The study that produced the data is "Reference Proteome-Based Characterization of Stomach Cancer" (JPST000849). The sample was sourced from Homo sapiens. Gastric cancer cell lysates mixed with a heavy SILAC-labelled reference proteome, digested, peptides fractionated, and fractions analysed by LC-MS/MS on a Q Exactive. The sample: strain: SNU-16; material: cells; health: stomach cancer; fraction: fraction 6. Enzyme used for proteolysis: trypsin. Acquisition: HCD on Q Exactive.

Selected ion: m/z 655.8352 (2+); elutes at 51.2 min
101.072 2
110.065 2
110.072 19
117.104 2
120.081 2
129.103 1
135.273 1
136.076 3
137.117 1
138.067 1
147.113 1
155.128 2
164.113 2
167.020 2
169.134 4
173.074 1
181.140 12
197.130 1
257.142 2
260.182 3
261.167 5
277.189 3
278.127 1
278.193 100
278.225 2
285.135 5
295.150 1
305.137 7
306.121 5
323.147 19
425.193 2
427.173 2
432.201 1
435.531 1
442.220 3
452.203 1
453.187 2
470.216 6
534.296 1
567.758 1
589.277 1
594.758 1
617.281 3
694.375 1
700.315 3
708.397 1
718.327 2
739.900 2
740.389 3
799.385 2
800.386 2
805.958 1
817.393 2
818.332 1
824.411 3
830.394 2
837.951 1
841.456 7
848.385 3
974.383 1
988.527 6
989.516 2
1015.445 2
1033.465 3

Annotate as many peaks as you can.
181.140,y_1 +R(+6.02)
278.193,y_2 +P
694.375,y_6
841.456,y_7 +F
988.527,y_8 +F
323.147,b_3 +ANH
470.216,b_4 +F
617.281,b_5 +F
718.327,b_6 +T
817.393,b_7 +V
1033.465,b_9 +TD
164.113,y_1-17
260.182,y_2-18
261.167,y_2-17
824.411,y_7-17
305.137,b_3-18
306.121,b_3-17
452.203,b_4-18
453.187,b_4-17
700.315,b_6-18
799.385,b_7-18
800.386,b_7-17
1015.445,b_9-18
295.150,a_3
442.220,a_4
257.142,internal HF-28
285.135,internal HF
432.201,internal HFF
110.072,Imm-H
120.081,Imm-F

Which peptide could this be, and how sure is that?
{"ANHFFTVTDPR(+6.02)": "confident"}

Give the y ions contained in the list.
y1, y2, y6, y7 and y8.

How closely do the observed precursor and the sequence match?
The error is +3.6 ppm relative to the theoretical m/z of 655.8328.

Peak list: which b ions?
b3, b4, b5, b6, b7 and b9.